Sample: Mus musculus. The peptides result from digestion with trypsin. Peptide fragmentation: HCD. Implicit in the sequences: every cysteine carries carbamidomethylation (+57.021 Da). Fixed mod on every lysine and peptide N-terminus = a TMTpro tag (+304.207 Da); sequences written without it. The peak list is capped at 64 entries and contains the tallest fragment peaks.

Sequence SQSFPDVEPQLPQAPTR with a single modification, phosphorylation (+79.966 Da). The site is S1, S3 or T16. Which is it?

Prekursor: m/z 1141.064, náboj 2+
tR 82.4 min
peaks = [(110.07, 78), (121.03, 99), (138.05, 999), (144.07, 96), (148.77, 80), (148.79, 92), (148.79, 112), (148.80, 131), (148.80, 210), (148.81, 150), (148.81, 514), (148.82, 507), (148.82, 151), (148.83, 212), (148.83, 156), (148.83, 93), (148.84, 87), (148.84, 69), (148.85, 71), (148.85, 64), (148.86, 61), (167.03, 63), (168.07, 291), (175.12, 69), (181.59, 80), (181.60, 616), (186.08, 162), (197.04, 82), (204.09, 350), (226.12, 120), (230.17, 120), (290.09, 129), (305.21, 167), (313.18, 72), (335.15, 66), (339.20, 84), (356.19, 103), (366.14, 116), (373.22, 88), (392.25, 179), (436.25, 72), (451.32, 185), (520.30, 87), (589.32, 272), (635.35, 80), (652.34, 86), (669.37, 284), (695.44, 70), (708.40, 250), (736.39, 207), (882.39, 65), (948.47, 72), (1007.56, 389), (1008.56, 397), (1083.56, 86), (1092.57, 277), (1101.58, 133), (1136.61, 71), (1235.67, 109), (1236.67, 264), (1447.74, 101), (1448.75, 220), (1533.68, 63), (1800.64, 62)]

b1 at 392.25 and b2 at 520.30 will fit S3 but will not fit S1. y6 at 669.37, y9 at 1007.56 and y11 at 1235.67 can be matched with the modification on S3, but not with it on T16. The modification is placed on S3, which gives SQS[Phospho]FPDVEPQLPQAPTR.

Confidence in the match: 99%
Annotation: 175.12 (y1); 305.21 (tag ion); 356.19 (y3-NH3); 373.22 (y3); 392.25 (b1); 520.30 (b2); 589.32 (b3-H3PO4); 652.34 (y6-NH3); 669.37 (y6); 736.39 (b4-H3PO4); 948.47 (b6-H3PO4); 1007.56 (y9); 1008.56 (y9 iso1); 1136.61 (y10); 1235.67 (y11); 1447.74 (y13)